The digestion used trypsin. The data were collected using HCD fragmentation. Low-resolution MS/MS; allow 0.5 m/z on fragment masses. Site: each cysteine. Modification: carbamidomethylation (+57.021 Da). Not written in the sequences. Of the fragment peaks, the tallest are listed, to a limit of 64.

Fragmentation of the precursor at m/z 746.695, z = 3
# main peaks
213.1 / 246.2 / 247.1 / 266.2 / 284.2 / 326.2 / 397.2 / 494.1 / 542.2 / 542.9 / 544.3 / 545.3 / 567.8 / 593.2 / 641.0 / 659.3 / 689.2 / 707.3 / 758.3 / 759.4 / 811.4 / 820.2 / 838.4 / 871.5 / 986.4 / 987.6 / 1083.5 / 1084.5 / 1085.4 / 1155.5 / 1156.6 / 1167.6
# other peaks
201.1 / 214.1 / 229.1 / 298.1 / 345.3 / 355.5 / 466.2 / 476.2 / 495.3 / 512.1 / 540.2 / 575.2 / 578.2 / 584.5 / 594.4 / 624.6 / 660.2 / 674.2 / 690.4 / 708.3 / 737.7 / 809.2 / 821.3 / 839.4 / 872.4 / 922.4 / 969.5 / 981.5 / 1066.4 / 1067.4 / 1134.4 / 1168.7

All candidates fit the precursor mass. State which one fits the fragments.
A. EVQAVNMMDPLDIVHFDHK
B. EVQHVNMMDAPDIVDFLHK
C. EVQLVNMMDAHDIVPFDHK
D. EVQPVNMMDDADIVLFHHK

The answer is B, EVQHVNMMDAPDIVDFLHK.

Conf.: very high
Labelled peaks: 284.2 y(2) +HK | 397.2 y(3) +L | 544.3 y(4) +F | 659.3 y(5) +D | 758.3 y(6) +V | 871.5 y(7) +I | 986.4 y(8) +D | 1083.5 y(9) +P | 542.2 y(9)^2 | 229.1 b(2) +EV | 494.1 b(4) +QH | 593.2 b(5) +V | 707.3 b(6) +N | 838.4 b(7) +M | 1084.5 b(9) +MD | 542.9 b(9)^2 | 1155.5 b(10) +A | 201.1 a(2) | 466.2 a(4) | 578.2 b(10)^2 or y(10)^2 | 969.5 b(8) or y(8)-NH3 | 594.4 b(5) iso1 | 660.2 y(5) iso1 | 708.3 b(6) iso1 | 759.4 y(6) iso1 | 839.4 b(7) iso1 | 872.4 y(7) iso1 | 1085.4 b(9) iso1